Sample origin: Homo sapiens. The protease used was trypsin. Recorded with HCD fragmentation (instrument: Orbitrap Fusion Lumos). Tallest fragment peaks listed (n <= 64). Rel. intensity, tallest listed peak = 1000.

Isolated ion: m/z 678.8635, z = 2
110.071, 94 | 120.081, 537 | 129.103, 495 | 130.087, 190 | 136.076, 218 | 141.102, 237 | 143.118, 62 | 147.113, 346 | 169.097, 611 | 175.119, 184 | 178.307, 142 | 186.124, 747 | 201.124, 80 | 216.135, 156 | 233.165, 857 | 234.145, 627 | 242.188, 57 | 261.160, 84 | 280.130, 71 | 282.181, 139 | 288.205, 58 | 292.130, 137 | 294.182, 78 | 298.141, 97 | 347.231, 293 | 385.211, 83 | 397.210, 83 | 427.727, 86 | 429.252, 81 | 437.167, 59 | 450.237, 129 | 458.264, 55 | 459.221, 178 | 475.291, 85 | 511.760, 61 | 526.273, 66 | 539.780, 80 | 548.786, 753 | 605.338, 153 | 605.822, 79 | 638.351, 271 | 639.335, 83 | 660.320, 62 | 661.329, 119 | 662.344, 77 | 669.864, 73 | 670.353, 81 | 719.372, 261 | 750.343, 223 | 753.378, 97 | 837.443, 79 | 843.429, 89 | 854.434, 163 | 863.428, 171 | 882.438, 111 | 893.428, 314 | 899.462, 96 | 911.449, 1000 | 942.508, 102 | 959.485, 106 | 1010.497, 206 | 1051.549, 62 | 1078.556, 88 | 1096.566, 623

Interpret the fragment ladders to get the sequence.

Precursor: m/z 678.8635; charge: 2+; neutral mass: 1355.712 Da.

The y ladder begins at 19.018 (water plus a proton) and is read from the C-terminus:
y1 147.113: +128.095 = K
y2 234.145: +87.032 = S
y3 347.231: +113.086 = L/I
y4 475.291: +128.060 = Q
y5 638.351: +163.060 = Y
y6 753.378: +115.027 = D
y7 854.434: +101.056 = T
y8 911.449: +57.015 = G
y9 1096.566: +185.117 = K(+57.02)
What is left from the last y ion to MH+: 260.15 = a gap, perhaps F + L/I

Stepping through the b ions from the N-terminus, beginning from a proton (1.007):
b2 261.160: +260.153 = a gap, perhaps F + L/I
b? 719.372: +458.212 = an unresolved gap
b? 882.438: +163.066 = Y
b? 1010.497: +128.059 = Q
Interval from the last b ion to the full peptide (MH+ less H2O): 328.21 = an unresolved gap

Result: [260.153 Da]K(cam)GTDYQLSK, incomplete where a mass is shown. I and L are not distinguished.

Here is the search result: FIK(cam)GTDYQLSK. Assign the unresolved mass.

260.153: FI, 260.152 by calculation
The peptide's calculated mass is 1355.709 Da.

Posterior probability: 0.90
Peak labels: 911.45 y(8) | 233.17 a(2) | 548.79 y(9)²⁺ | 234.15 y(2) | 1096.57 y(9) | 120.08 F immonium | 129.10 y(1)-H2O | 147.11 y(1) | 893.43 y(8)-H2O | 347.23 y(3) | 638.35 y(5) | 719.37 b(6) | 136.08 Y immonium | 1010.50 b(8) | 130.09 y(1)-NH3 | 459.22 internal K(cam)GTD | 854.43 y(7) | 216.14 y(2)-H2O | 292.13 internal YQ | 882.44 b(7) | 753.38 y(6) | 1078.56 y(9)-H2O | 475.29 y(4) | 261.16 b(2) | 429.25 b(3)-NH3 | 670.35 precursor-NH3²⁺ | 201.12 internal LS | 539.78 y(9)-H2O²⁺ | 669.86 precursor-H2O²⁺ | 437.17 internal GTDY | 458.26 y(4)-NH3